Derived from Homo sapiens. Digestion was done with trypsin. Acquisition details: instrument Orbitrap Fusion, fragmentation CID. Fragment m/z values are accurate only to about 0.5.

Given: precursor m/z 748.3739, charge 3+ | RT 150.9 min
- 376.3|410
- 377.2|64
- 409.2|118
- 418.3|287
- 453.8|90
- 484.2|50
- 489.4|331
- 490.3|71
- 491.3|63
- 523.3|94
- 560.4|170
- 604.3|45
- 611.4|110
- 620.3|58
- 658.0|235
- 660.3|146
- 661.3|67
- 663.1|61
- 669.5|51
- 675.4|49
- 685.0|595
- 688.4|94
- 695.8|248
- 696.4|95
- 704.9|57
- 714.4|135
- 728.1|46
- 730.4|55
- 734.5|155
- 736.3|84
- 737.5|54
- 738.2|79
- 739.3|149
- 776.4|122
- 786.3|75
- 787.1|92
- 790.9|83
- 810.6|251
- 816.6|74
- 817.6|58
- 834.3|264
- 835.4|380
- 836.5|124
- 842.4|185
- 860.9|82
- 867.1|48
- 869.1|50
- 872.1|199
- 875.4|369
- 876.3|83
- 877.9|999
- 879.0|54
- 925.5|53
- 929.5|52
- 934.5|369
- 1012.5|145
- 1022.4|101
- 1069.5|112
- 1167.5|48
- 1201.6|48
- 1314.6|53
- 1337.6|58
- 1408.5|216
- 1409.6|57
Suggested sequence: GADC[Carbamidomethyl]C[Carbamidomethyl]VLVFDVTAPNTFK[TMT6plex]
Estimated confidence: 99%
PTMs: carbamidomethylation on C4, carbamidomethylation on C5 and a TMT 6/10/11-plex tag on K18; Calculated mass: 2242.0965 Da; Mass error: +1.5 ppm; Share of listed intensity explained: 52%; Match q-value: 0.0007; Source protein: Ras-related protein Rab-7a (RAB7A, P51149); Protein positions: 80-97; Neutral mass: 2242.100 Da; Residues the ladder does not order: G1-V6, D10-T12, P14-N15
Assignments: 376.3 (y1) | 377.2 (y1 iso1) | 418.3 (y5²⁺) | 453.8 (y6²⁺) | 523.3 (y2) | 560.4 (b10-H2O²⁺) | 611.4 (y9²⁺) | 660.3 (b12-H2O²⁺) | 663.1 (b6) | 669.5 (b12²⁺) | 685.0 (y10²⁺) | 695.8 (b13-H2O²⁺) | 704.9 (b13²⁺) | 734.5 (y11²⁺) | 776.4 (b7) | 790.9 (y12²⁺) | 810.6 (b15²⁺) | 835.4 (y5) | 836.5 (y5 iso1) | 860.9 (b16²⁺) | 875.4 (b8) | 876.3 (b8 iso1) | 925.5 (b17-H2O²⁺) | 934.5 (b17²⁺) | 1022.4 (b9) | 1337.6 (b12) | 1408.5 (b13) | 1409.6 (b13 iso1)